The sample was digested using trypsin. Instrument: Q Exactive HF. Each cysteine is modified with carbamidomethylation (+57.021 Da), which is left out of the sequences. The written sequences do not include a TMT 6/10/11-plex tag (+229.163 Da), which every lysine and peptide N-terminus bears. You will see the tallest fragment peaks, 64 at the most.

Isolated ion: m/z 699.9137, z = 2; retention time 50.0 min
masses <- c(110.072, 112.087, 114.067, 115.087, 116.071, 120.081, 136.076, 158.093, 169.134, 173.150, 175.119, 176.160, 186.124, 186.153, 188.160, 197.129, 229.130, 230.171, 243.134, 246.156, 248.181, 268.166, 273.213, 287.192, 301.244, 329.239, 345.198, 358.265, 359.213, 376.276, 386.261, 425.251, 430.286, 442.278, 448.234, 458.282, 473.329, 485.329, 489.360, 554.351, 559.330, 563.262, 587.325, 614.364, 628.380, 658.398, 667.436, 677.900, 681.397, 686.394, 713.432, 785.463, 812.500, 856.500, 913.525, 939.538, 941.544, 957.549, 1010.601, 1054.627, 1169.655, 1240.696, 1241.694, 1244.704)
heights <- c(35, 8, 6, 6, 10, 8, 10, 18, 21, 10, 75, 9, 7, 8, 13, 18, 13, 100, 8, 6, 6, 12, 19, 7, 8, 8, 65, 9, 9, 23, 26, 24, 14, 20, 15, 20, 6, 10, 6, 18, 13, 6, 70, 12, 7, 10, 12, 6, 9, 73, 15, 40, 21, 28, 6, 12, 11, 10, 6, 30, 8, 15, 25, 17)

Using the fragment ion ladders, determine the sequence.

The precursor m/z of 699.9137 at charge 2+ translates to a neutral mass of 1397.813 Da.

Reading the y ions from the C-terminus, with water plus a proton (19.018) as the start:
y1 175.119: +156.101 = R
y2 246.156: +71.037 = A
y4 442.278: +196.122 = a mass that would fit P + V
y6 614.364: +172.086 = a mass that would fit A + T
y7 713.432: +99.068 = V
y8 812.500: +99.068 = V
y9 941.544: +129.044 = E
y10 1054.627: +113.083 = L/I
MH+ minus the last y ion: 344.19 = D with the terminal +229.16

The b series goes from the N-terminus, and its starting value is a proton (1.007):
b1 345.198: +344.191 = D with the terminal +229.16
b2 458.282: +113.084 = L/I
b3 587.325: +129.043 = E
b4 686.394: +99.069 = V
b5 785.463: +99.069 = V
b6 856.500: +71.037 = A
b7 957.549: +101.049 = T

Result: DLEVVAT[gap 196.122]AR, incomplete where a mass is shown. Each L may be isoleucine.

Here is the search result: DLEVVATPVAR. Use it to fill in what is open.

PV weighs 196.121, for the gap of 196.122.
Its calculated mass is 1397.808 Da, and the precursor gives 1397.813.

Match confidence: high
Marked peaks:
112.087 imm R-17
158.093 y(1)-17
169.134 PV-28 internal
175.119 y(1)
197.129 PV internal
229.130 y(2)-17
230.171 cleaved tag
243.134 LE internal
246.156 y(2)
268.166 PVA internal
345.198 b(1)
425.251 y(4)-17
430.286 a(2)
442.278 y(4)
458.282 b(2)
559.330 a(3)
587.325 b(3)
614.364 y(6)
658.398 a(4)
686.394 b(4)
713.432 y(7)
785.463 b(5)
812.500 y(8)
856.500 b(6)
939.538 b(7)-18
941.544 y(9)
957.549 b(7)
1054.627 y(10)